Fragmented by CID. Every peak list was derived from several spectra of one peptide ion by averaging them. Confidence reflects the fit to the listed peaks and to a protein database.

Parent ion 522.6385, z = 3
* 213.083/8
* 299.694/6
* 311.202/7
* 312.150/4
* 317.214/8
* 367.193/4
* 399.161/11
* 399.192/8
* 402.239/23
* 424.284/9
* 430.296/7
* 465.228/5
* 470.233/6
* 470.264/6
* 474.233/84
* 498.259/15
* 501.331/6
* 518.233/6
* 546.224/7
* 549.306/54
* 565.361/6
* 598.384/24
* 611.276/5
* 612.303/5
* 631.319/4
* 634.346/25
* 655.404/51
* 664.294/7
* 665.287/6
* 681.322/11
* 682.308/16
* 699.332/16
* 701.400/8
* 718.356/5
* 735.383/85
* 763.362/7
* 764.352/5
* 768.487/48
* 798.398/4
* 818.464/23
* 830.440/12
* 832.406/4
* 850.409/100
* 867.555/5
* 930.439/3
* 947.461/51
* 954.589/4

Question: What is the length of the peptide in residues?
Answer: A total of 16 residues.

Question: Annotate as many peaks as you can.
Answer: 299.69 (y6²⁺); 317.21 (y3); 399.19 (b4); 430.30 (y4); 470.26 (a5); 498.26 (b5); 501.33 (y5); 598.38 (y6); 612.30 (b6); 655.40 (y7); 681.32 (b7-H2O); 682.31 (b7-NH3); 699.33 (b7); 768.49 (y8); 798.40 (b8); 867.56 (y9); 954.59 (y10)

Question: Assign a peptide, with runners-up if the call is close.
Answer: AVNNVNSVIGPALIGK
Confidence: near certain, 99%